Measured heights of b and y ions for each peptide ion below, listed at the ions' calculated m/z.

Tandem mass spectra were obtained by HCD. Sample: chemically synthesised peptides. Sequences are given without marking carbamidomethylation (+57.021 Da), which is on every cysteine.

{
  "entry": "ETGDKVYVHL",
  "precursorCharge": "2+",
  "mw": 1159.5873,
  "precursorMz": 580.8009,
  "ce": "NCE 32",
  "m_z": [132.102, 231.098, 269.161, 368.229, 379.732, 403.146, 437.245, 465.756, 515.254, 516.280, 531.293, 630.361, 758.456, 793.373, 873.483, 892.441, 930.504, 1029.500, 1031.552],
  "intensity": [2, 8, 100, 11, 7, 2, 4, 16, 31, 27, 18, 12, 7, 8, 3, 21, 11, 1, 1],
  "annotation": ["y1", "b2", "y2", "y3", "y6++", "b4", "y7++", "y8++", "b9++", "y9++", "y4", "y5", "y6", "b7", "y7", "b8", "y8", "b9", "y9"]
}

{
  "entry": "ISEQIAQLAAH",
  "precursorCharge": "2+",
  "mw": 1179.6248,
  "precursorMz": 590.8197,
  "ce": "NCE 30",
  "m_z": [156.077, 201.123, 227.114, 298.151, 330.166, 411.235, 426.240, 458.225, 534.278, 539.294, 571.309, 610.331, 642.346, 723.415, 770.404, 851.473, 980.516, 1067.548],
  "intensity": [33, 35, 21, 27, 5, 27, 6, 37, 2, 18, 10, 100, 4, 55, 7, 19, 17, 29],
  "annotation": ["y1", "b2", "y2", "y3", "b3", "y4", "y8++", "b4", "y10++", "y5", "b5", "y6", "b6", "y7", "b7", "y8", "y9", "y10"]
}

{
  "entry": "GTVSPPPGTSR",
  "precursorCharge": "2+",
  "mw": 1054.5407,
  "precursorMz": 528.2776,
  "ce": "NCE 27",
  "m_z": [159.076, 175.119, 258.145, 259.140, 307.666, 345.177, 356.193, 399.709, 442.230, 517.273, 614.326, 693.357, 711.378, 798.410, 897.479],
  "intensity": [4, 1, 5, 3, 12, 20, 81, 17, 2, 7, 29, 1, 100, 42, 4],
  "annotation": ["b2", "y1", "b3", "y5++", "y6++", "b4", "y7++", "y8++", "b5", "y5", "y6", "b8", "y7", "y8", "y9"]
}

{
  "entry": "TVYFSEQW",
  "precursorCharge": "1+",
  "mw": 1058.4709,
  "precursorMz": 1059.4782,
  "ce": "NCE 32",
  "m_z": [201.123, 205.097, 333.156, 364.187, 462.198, 511.255, 598.287, 696.299],
  "intensity": [89, 27, 37, 100, 4, 14, 9, 5],
  "annotation": ["b2", "y1", "y2", "b3", "y3", "b4", "b5", "y5"]
}

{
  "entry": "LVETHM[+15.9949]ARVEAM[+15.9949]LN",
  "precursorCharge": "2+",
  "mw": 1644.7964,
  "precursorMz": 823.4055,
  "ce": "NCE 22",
  "m_z": [133.061, 213.160, 246.145, 393.180, 464.217, 580.309, 602.284, 627.319, 652.808, 700.837, 717.329, 727.344, 757.379, 766.863, 848.429, 919.467, 954.483, 1053.551, 1066.502, 1182.594, 1203.561, 1253.631],
  "intensity": [2, 5, 4, 5, 4, 3, 7, 4, 15, 55, 14, 5, 100, 6, 5, 5, 4, 3, 7, 8, 4, 6],
  "annotation": ["y1", "b2", "y2", "y3", "y4", "b5", "y10++", "b11++", "y11++", "b12++", "y12++", "b6", "b13++", "y13++", "y7", "y8", "b8", "b9", "y9", "b10", "y10", "b11"]
}

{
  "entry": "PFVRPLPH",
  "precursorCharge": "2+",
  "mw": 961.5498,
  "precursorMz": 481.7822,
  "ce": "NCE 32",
  "m_z": [156.077, 245.128, 250.653, 253.130, 299.179, 344.197, 355.721, 359.722, 404.247, 433.256, 463.266, 500.298, 597.351, 619.367, 710.435, 718.436, 807.488, 865.504],
  "intensity": [27, 14, 6, 41, 7, 2, 31, 2, 11, 5, 5, 12, 7, 8, 100, 40, 6, 48],
  "annotation": ["y1", "b2", "b4++", "y2", "b5++", "b3", "b6++", "y6++", "b7++", "y7++", "y4", "b4", "b5", "y5", "b6", "y6", "b7", "y7"]
}

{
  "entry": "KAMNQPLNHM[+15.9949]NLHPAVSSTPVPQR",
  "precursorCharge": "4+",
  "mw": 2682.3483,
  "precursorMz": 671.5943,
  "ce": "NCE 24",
  "m_z": [175.119, 298.679, 349.203, 400.230, 499.299, 515.919, 550.619, 569.814, 571.949, 573.281, 596.305, 596.352, 604.971, 633.982, 634.320, 662.993, 696.675, 697.399, 704.365, 704.845, 773.374, 784.431, 825.425, 828.746, 852.425, 871.463, 906.953, 950.469, 950.976, 970.532, 1044.509],
  "intensity": [3, 26, 6, 29, 3, 6, 3, 32, 45, 3, 6, 100, 39, 23, 23, 13, 16, 13, 3, 3, 45, 16, 6, 6, 16, 26, 3, 3, 6, 19, 10],
  "annotation": ["y1", "y5++", "y6++", "y3", "y4", "b13+++", "y15+++", "y11++", "b15+++", "b5", "y16+++", "y5", "b16+++", "b17+++", "y17+++", "b18+++", "b19+++", "y6", "y19+++", "b12++", "b13++", "y7", "y15++", "y22+++", "y23+++", "y8", "b16++", "b17++", "y17++", "y9", "b19++"]
}

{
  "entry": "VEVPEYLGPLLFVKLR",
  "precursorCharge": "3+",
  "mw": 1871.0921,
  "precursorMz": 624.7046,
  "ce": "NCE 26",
  "m_z": [229.118, 328.187, 493.331, 515.366, 521.842, 578.384, 659.916, 662.435, 724.437, 772.964, 822.498, 887.019, 985.656, 1042.677, 1155.761, 1318.825],
  "intensity": [51, 11, 1, 1, 5, 3, 8, 3, 5, 100, 20, 3, 5, 7, 2, 1],
  "annotation": ["b2", "b3", "y8++", "y4", "y9++", "y10++", "y11++", "y5", "y12++", "y13++", "y14++", "y15++", "y8", "y9", "y10", "y11"]
}

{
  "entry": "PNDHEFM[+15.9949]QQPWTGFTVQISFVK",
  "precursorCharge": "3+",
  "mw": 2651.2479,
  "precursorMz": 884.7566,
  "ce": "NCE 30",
  "m_z": [147.113, 212.103, 246.181, 327.130, 393.250, 444.171, 464.189, 480.282, 508.201, 572.230, 593.231, 593.366, 620.756, 721.424, 740.300, 755.409, 820.493, 887.335, 921.540, 1015.394, 1125.630, 1143.452, 1226.678, 1412.757, 1509.810],
  "intensity": [18, 12, 16, 12, 14, 20, 14, 56, 65, 56, 22, 15, 15, 14, 16, 30, 38, 43, 18, 50, 100, 83, 74, 14, 43],
  "annotation": ["y1", "b2", "y2", "b3", "y3", "b7++", "b4", "y4", "b8++", "b9++", "b5", "y5", "b10++", "y6", "b6", "y13++", "y7", "b7", "y8", "b8", "y10", "b9", "y11", "y12", "y13"]
}

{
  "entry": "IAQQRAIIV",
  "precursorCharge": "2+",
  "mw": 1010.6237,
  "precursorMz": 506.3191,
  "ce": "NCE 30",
  "m_z": [118.086, 185.128, 231.170, 299.177, 334.696, 391.238, 597.347, 668.384, 699.451, 781.468, 827.510, 894.552, 898.547],
  "intensity": [24, 19, 31, 7, 33, 19, 14, 32, 13, 100, 26, 25, 28],
  "annotation": ["y1", "b2", "y2", "b5++", "b6++", "b7++", "b5", "b6", "y6", "b7", "y7", "b8", "y8"]
}

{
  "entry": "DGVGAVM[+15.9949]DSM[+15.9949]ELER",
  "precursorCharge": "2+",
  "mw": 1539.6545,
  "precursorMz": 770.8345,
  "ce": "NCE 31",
  "m_z": [173.056, 175.119, 272.124, 304.162, 329.146, 400.183, 417.246, 499.251, 521.713, 546.288, 571.247, 606.765, 635.276, 646.286, 684.810, 693.324, 780.356, 895.383, 1042.418, 1141.486, 1212.524, 1269.545],
  "intensity": [17, 39, 30, 28, 32, 56, 27, 11, 30, 22, 29, 3, 11, 3, 5, 16, 59, 72, 100, 66, 15, 40],
  "annotation": ["b2", "y1", "b3", "y2", "b4", "b5", "y3", "b6", "y8++", "y4", "y9++", "y10++", "y11++", "b7", "y12++", "y5", "y6", "y7", "y8", "y9", "y10", "y11"]
}

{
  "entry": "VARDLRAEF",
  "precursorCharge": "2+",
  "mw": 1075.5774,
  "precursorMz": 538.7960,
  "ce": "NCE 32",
  "m_z": [166.086, 171.113, 295.129, 327.214, 356.217, 391.735, 442.241, 453.743, 456.257, 489.262, 522.267, 555.325, 635.351, 750.378],
  "intensity": [100, 12, 2, 9, 29, 4, 72, 7, 43, 8, 5, 4, 73, 23],
  "annotation": ["y1", "b2", "y2", "b3", "b6++", "b7++", "b4", "y7++", "b8++", "y8++", "y4", "b5", "y5", "y6"]
}